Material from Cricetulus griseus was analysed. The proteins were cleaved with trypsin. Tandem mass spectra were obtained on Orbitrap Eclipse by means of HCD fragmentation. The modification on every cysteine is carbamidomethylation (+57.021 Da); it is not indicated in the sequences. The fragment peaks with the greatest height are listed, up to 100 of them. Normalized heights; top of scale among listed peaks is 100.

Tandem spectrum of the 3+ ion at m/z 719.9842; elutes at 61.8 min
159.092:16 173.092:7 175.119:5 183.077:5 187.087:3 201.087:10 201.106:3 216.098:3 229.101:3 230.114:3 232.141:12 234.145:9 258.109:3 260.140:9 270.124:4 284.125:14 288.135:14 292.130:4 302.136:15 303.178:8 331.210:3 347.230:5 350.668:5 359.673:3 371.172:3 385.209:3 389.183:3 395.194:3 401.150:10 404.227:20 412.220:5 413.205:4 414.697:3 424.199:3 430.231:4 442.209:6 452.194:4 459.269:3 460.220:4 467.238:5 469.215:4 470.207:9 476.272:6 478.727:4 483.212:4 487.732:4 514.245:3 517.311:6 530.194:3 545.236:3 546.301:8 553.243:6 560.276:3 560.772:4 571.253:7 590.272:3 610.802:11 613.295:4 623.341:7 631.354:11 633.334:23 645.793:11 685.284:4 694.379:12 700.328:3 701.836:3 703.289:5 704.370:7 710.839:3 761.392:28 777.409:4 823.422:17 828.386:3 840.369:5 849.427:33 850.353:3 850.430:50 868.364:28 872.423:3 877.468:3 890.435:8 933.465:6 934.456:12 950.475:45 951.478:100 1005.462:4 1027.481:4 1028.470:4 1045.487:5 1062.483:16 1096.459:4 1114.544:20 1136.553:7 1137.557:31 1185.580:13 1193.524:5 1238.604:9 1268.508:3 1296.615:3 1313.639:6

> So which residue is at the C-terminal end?
Arginine [R].

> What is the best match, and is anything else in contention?
YDHGTFFPMGDEGASSQVGR (very strong)

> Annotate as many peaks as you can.
- 175.119: y(1)
- 216.098: int. GAS
- 232.141: y(2)
- 258.109: int. EGA
- 331.210: y(3)
- 401.150: int. PMGD
- 459.269: y(4)
- 483.212: b(8)²⁺
- 530.194: int. PMGDE
- 546.301: y(5)
- 633.334: y(6)
- 645.793: y(13)²⁺
- 703.289: b(6)-H2O
- 704.370: y(7)
- 761.392: y(8)
- 840.369: a(7)
- 868.364: b(7)
- 872.423: y(9)-H2O
- 890.435: y(9)
- 1005.462: y(10)
- 1062.483: y(11)
- 1096.459: b(9)
- 1193.524: y(12)
- 1268.508: b(11)
Probably mixed in: QTTVSNSQQAYQEAFEISK (3+, m/z 720.35): b(2) 230.114, y(2) 234.145, y(3) 347.230, b(4) 430.231, y(4) 476.272, y(5) 623.341, y(6) 694.379, y(7) 823.422, y(8) 951.478, b(10) 1045.487, y(9) 1114.544, y(10) 1185.580, y(11) 1313.639